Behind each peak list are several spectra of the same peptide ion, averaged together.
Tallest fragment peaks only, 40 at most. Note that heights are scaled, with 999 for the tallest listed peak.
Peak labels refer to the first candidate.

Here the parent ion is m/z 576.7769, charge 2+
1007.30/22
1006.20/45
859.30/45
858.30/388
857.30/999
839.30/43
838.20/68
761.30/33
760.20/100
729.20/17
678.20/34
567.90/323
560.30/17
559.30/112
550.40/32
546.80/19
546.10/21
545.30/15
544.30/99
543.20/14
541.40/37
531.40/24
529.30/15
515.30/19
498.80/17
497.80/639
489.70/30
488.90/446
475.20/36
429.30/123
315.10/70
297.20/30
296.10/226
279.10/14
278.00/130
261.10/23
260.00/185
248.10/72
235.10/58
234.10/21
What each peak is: y3 = 315.10 | y4 = 475.20 | y7 = 760.20 | y8 = 857.30 | y8++ = 429.30 | y9++ = 497.80 | y10++ = 541.40 | b3 = 296.10 | b7 = 678.20 | b8 = 838.20 | b10 = 1006.20 | y9-H2O++ = 488.90 | b3-H2O = 278.00 | precursor-H2O++ = 567.90 | y7 13C = 761.30 | y8 13C = 858.30 | b10 13C = 1007.30
Sequence: ASHPGEVC(cam)PAK
Probability: 0.99
Competing matches: nothing close
Modified residues: carbamidomethylation on C8 | Molecular formula: C48H77N15O16S | Cleavages seen: 7 of 10 | Protein: Alkyl hydroperoxide reductase C (ahpC, P0AE08) | Protein positions: 159-169 | Species: Escherichia coli

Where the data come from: Sample species: Escherichia coli. Fragmented using CID. Fragments were measured at unit resolution, so match them within 0.5 m/z.